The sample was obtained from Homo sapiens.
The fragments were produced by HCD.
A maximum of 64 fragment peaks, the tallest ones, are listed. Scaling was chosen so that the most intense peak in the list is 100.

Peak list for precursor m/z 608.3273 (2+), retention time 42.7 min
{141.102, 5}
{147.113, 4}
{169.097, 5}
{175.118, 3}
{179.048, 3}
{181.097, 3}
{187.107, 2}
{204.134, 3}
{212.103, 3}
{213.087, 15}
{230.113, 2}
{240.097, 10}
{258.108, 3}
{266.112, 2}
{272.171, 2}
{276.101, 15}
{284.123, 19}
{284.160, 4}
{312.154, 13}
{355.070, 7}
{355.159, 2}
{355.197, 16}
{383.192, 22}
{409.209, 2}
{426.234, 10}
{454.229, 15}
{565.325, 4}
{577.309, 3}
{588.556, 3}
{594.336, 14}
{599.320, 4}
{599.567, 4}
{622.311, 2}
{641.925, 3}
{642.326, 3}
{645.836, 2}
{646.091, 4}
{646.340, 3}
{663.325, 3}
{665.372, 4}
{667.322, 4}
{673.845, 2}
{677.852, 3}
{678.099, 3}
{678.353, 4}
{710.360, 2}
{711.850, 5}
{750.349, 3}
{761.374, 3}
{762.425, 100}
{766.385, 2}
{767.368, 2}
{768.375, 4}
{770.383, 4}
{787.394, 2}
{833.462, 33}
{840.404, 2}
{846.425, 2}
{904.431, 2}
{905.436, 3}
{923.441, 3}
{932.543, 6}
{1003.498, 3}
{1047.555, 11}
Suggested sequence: APDVAPAPGPAPR
Confidence in the match: 99%
Formula: C54H86N16O16 | Error: -0.6 ppm | Backbone bonds with an ion: 8 of 12 | Protein: Voltage-gated hydrogen channel 1 (HVCN1, Q96D96) | Position in protein: 71-83 | Taxon: Homo sapiens | Observed mass: 1214.640 Da | Residues whose order the peaks leave open: A1-P2, P8-A11
What each peak is:
- y1, 175.12
- y2, 272.17
- y6, 594.34
- y7, 665.37
- y8, 762.43
- y9, 833.46
- y11, 1047.56
- b2, 169.10
- b3, 284.12
- b4, 383.19
- b5, 454.23
- y6-NH3, 577.31
- b3-H2O, 266.11
- a2, 141.10
- a4, 355.20
- a5, 426.23
- p-H2O^2, 599.32
- int PD, 213.09
- int PDV, 312.15